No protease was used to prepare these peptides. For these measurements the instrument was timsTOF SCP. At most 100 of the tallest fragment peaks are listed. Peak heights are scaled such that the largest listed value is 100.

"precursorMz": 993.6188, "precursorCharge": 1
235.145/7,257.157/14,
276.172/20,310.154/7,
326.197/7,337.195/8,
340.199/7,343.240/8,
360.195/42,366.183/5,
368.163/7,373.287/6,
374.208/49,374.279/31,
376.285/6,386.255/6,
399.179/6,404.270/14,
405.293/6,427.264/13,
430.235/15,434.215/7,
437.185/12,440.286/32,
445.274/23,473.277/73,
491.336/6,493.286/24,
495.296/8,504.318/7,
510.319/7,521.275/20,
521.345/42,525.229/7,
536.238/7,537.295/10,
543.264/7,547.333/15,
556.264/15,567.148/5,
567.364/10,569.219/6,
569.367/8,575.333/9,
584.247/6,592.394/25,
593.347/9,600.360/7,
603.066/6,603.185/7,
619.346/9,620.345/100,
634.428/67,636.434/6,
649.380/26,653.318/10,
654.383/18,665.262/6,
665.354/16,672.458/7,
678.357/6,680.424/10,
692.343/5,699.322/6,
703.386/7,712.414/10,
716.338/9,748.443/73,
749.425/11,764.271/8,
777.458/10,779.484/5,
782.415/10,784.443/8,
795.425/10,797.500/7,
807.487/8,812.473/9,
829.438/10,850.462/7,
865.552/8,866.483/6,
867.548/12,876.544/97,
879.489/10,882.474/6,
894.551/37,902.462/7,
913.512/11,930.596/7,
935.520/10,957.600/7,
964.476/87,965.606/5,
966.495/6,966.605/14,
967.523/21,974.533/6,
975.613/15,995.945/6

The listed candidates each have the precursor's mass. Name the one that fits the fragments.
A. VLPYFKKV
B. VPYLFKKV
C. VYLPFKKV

Which one? B, VPYLFKKV. Compare the matched b and y ions: 7 for A, 10 for B and 7 for C.

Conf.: 0.99
Matched peaks:
b3+ 360.195
internal-PYL 374.208
y3+ 374.279
internal-FKK 404.270
b4+ 473.277
y4-NH3+ 504.318
internal-PYLF 521.275
y4+ 521.345
b5+ 620.345
y5+ 634.428
internal-PYLFK 649.380
b6+ 748.443
y6+ 797.500
b7+ 876.544
y7+ 894.551
parent-H2O+ 975.613